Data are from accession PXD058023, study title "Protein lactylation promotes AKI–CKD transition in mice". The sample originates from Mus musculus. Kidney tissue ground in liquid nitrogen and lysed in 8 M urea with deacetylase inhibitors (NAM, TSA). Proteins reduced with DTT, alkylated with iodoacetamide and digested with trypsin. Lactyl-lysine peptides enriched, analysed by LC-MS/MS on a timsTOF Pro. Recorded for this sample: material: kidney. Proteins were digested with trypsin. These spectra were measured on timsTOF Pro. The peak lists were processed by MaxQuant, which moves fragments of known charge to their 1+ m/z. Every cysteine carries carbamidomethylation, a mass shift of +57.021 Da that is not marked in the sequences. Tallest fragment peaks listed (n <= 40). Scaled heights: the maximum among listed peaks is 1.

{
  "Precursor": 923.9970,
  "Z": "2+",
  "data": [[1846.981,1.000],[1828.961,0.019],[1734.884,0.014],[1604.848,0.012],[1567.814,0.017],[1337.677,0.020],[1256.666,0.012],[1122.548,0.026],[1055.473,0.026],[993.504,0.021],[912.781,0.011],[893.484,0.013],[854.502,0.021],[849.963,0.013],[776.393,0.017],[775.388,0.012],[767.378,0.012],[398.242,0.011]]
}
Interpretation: LQGLVK[hydroxyisobutyryl]EAFGSELQNK (prob. 35%)
Observed mass: 1845.979 Da
Peaks accounted for: 775.388: y7, 993.504: y9, 1122.548: y10, 854.502: b7, 1846.981: prec